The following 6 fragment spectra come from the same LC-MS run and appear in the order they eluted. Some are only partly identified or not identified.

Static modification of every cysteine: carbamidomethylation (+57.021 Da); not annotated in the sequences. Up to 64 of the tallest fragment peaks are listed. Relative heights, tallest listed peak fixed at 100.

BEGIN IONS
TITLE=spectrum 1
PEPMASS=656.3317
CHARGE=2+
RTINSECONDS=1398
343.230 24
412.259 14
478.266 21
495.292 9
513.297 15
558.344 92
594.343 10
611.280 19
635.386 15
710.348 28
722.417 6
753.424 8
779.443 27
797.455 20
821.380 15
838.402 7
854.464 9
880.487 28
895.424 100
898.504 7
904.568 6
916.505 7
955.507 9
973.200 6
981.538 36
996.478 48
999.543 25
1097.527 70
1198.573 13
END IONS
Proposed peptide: LTTTGQVTS[+79.9663]PVK [fairly confident, 95%]
Modified residues: phosphorylation on S9 | Matched intensity: 59% | Protein's organism: Homo sapiens
Assignments: 895.424 is y8, 1097.527 is y10, 996.478 is y9, 710.348 is y6, 999.543 is y10-H3PO4, 343.230 is y3, 797.455 is y8-H3PO4, 611.280 is y5, 513.297 is y5-H3PO4, 821.380 is y7-NH3, 412.259 is y4-H3PO4, 1198.573 is y11, 838.402 is y7, 898.504 is y9-H3PO4

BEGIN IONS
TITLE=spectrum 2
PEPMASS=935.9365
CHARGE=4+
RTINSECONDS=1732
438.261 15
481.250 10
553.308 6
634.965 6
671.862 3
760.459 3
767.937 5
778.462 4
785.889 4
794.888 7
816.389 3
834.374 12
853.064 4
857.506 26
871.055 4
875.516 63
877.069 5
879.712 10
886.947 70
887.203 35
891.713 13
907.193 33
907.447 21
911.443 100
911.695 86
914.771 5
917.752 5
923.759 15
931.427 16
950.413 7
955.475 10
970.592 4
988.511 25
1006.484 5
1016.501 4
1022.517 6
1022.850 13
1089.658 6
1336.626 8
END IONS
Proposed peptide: ARPSS[+79.9663]PSTSWHRPAS[+79.9663]PCPSPGPGHTLPPKPPSPR [doubtful, 20%] / ARPS[+79.9663]SPSTSWHRPAS[+79.9663]PCPSPGPGHTLPPKPPSPR [doubtful, 5%] / ARPSS[+79.9663]PS[+79.9663]TSWHRPASPCPSPGPGHTLPPKPPSPR [doubtful, 5%] / ARPSS[+79.9663]PSTS[+79.9663]WHRPASPCPSPGPGHTLPPKPPSPR [doubtful, 5%]
The site of the modification is ambiguous.
Assignments (first sequence): 911.443 is parent-H3PO4⁴⁺, 911.695 is parent-H3PO4⁴⁺ iso1, 875.516 is y8, 857.506 is y8-H2O, 988.511 is y19²⁺, 931.427 is parent-H2O⁴⁺, 438.261 is y8²⁺, 1022.850 is y28³⁺ iso1, 834.374 is b15-H3PO4²⁺, 481.250 is b5-H3PO4, 1022.517 is y28³⁺, 553.308 is y5, 1089.658 is y10, 767.937 is y15²⁺, 778.462 is y7, 970.592 is y9-H2O, 760.459 is y7-H2O

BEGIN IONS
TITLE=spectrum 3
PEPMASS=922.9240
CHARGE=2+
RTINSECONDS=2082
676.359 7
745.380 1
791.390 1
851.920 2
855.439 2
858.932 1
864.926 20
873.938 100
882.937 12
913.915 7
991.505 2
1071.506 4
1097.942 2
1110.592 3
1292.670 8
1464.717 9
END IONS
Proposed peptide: RGS[+79.9663]GDTSISIDTEASIR [fairly confident, 90%]
Modified residues: phosphorylation on S3 | Matched intensity: 76% | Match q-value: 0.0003 | Protein's organism: Homo sapiens
Assignments: 873.938 is parent-H3PO4²⁺, 1464.717 is y14, 1292.670 is y12, 913.915 is parent-H2O²⁺, 676.359 is y6, 1071.506 is b11-H3PO4, 991.505 is y9, 791.390 is y7

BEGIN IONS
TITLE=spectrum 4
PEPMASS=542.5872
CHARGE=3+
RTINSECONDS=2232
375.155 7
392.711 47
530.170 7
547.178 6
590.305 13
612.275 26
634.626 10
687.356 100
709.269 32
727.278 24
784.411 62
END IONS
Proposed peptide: QPS[+79.9663]PGPTPPPFPGNR [tentative, 45%] / QPSPGPT[+79.9663]PPPFPGNR [doubtful, 15%]
The site of the modification is ambiguous.
Assignments (first sequence): 687.356 is y6, 784.411 is y7, 392.711 is y7²⁺, 727.278 is b7-H2O, 590.305 is y5, 530.170 is b5-NH3

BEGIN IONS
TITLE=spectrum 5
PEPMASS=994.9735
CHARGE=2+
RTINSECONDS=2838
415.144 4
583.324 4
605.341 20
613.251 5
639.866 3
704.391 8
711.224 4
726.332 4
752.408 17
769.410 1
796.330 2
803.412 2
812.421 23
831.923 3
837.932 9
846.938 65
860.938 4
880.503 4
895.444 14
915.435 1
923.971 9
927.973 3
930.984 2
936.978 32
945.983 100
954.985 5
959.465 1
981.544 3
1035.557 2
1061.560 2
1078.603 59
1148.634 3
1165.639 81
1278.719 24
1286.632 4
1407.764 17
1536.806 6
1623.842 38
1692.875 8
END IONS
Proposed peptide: TPS[+79.9663]SEEISPTKFPGLYR [leaning, 75%] / TPSS[+79.9663]EEISPTKFPGLYR [doubtful, 15%] / T[+79.9663]PSSEEISPTKFPGLYR [doubtful, 10%]
The site of the modification is ambiguous.
Protein's organism: Homo sapiens
Assignments (first sequence): 945.983 is parent-H3PO4²⁺, 1165.639 is y10, 846.938 is y15-H3PO4²⁺, 1078.603 is y9, 1623.842 is y14, 1278.719 is y11, 812.421 is y14²⁺, 605.341 is y5, 752.408 is y6, 1407.764 is y12, 704.391 is y12²⁺, 1692.875 is y15-H3PO4, 1536.806 is y13, 613.251 is b6-H3PO4, 726.332 is b7-H3PO4, 1286.632 is b12-H3PO4, 880.503 is y7, 583.324 is y10²⁺, 711.224 is b6, 981.544 is y8, 639.866 is y11²⁺, 803.412 is y14-H2O²⁺

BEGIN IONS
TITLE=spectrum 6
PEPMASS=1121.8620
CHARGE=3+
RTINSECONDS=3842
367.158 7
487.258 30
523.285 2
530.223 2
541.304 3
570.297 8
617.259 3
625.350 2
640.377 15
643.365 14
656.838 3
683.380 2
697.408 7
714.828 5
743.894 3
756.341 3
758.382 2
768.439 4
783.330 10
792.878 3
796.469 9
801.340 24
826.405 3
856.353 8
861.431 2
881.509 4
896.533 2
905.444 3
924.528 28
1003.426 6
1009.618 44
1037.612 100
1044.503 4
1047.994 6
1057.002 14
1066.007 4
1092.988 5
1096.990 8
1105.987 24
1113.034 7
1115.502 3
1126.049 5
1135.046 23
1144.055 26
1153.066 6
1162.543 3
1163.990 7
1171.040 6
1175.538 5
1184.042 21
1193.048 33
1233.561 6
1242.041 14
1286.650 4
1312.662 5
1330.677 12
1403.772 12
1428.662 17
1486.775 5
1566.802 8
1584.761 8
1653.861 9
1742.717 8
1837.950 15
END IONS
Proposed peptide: RVVLGDGVQLPPGDYSTT[+79.9663]PGGTLFSTT[+79.9663]PGGTR [leaning, 70%] / RVVLGDGVQLPPGDYST[+79.9663]TPGGTLFSTT[+79.9663]PGGTR [doubtful, 5%]
The site of the modification is ambiguous.
Assignments (first sequence): 1037.612 is b10, 1009.618 is a10, 487.258 is y5, 924.528 is b9, 1428.662 is y14, 1837.950 is b18-H3PO4, 640.377 is b6, 1403.772 is b14, 1330.677 is y14-H3PO4, 796.469 is b8, 1653.861 is b16, 856.353 is y8, 1566.802 is b15, 570.297 is y6-H3PO4, 1163.990 is y22²⁺, 697.408 is b7, 1003.426 is y9, 714.828 is y14²⁺, 756.341 is y15-H3PO4²⁺, 905.444 is y9-H3PO4, 617.259 is PPGDYS internal, 896.533 is a9, 758.382 is y8-H3PO4, 530.223 is PPGDY internal

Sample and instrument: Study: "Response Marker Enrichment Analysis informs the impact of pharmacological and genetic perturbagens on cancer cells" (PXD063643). Sample organism: Homo sapiens. Sample details: strain: HL-60; material: acute myeloid leukaemia cell line cells; health: acute myeloid leukaemia; extract: phosphopeptide enrichment (TiO2). Proteolytic enzyme: trypsin. Spectra from Q Exactive.